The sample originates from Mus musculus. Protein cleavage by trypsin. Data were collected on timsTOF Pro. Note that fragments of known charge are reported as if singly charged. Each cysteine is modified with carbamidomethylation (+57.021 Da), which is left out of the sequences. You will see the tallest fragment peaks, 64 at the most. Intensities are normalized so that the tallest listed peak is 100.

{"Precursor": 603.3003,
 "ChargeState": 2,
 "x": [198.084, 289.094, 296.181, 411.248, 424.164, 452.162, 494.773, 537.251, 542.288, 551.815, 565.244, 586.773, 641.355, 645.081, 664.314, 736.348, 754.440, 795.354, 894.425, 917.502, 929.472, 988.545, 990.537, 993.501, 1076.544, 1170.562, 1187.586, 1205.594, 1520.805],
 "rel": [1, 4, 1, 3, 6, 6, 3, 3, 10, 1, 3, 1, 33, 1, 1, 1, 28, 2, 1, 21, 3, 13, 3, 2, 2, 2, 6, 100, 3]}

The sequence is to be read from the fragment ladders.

Neutral mass 1204.586 Da (precursor m/z 603.3003, 2+).

Take water plus a proton (19.018) as the start and read the y series from the C-terminus:
y? 411.248: +392.230 = a gap (residues unknown)
y? 542.288: +131.040 = M
y? 641.355: +99.067 = V
y? 754.440: +113.085 = L/I
y? 917.502: +163.062 = Y
y? 988.545: +71.043 = A
Whole peptide (MH+) minus the last y ion: 217.05 = a gap that may be C(+57.02) + G (this step gives no order)

With a proton (1.007) as the starting point, the b ladder from the N-terminus reads:
b? 289.094: +288.087 = a gap that may be C(+57.02) + Q (this step gives no order)
b? 452.162: +163.068 = Y
b? 565.244: +113.082 = L/I
b? 664.314: +99.070 = V
b? 795.354: +131.040 = M
b? 894.425: +99.071 = V
From the final b ion to the full peptide (MH+, water subtracted): 293.16 = a gap that may be H + R (this step gives no order)

Combined: [217.05 Da]AYLVMV[293.16 Da]. These steps give only the mass of each gap. Read L as L or I.

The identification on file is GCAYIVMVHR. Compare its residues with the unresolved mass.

Gap 217.05 -> GC[Carbamidomethyl] (217.052)
Gap 293.16 -> HR (293.160)
Total: 1204.585 Da calculated, 1204.586 Da from the precursor.

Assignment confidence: 99%
What each peak is: 289.09 [b3] | 411.25 [y3] | 424.16 [a4] | 452.16 [b4] | 494.77 [y8^2] | 537.25 [a5] | 542.29 [y4] | 565.24 [b5] | 641.36 [y5] | 664.31 [b6] | 754.44 [y6] | 795.35 [b7] | 894.43 [b8] | 917.50 [y7] | 988.55 [y8] | 1205.59 [p]